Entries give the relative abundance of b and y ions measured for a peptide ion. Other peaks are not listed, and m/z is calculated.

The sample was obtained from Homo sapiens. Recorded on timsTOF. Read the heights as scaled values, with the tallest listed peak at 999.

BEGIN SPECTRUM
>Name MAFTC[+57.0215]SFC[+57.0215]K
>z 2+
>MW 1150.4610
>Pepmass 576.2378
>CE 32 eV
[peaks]
m=203.085;h=395 "b2"
m=307.143;h=431 "y2"
m=350.153;h=391 "b3"
m=451.201;h=133 "b4"
m=454.212;h=502 "y3"
m=541.244;h=422 "y4"
m=701.275;h=360 "y5"
m=802.322;h=999 "y6"
m=949.391;h=786 "y7"
m=1020.428;h=657 "y8"
END SPECTRUM

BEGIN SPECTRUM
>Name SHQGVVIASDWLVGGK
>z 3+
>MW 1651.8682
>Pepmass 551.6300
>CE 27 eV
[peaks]
m=225.098;h=563 "b2"
m=353.157;h=690 "b3"
m=360.224;h=599 "y4"
m=410.178;h=545 "b4"
m=473.308;h=218 "y5"
m=509.247;h=999 "b5"
m=608.315;h=663 "b6"
m=659.388;h=318 "y6"
m=721.399;h=844 "b7"
m=774.414;h=500 "y7"
m=792.436;h=545 "b8"
m=861.446;h=772 "y8"
m=932.484;h=699 "y9"
m=1045.568;h=463 "y10"
END SPECTRUM

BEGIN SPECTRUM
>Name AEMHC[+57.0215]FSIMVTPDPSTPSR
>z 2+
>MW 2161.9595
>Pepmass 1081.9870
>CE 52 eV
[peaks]
m=359.204;h=999 "y3"
m=469.186;h=484 "b4"
m=629.217;h=394 "b5"
m=644.336;h=666 "y6"
m=759.363;h=504 "y7"
m=856.416;h=596 "y8"
m=863.317;h=383 "b7"
m=957.464;h=252 "y9"
m=976.402;h=404 "b8"
m=1056.532;h=908 "y10"
m=1187.573;h=363 "y11"
m=1387.689;h=91 "y13"
m=1534.757;h=353 "y14"
END SPECTRUM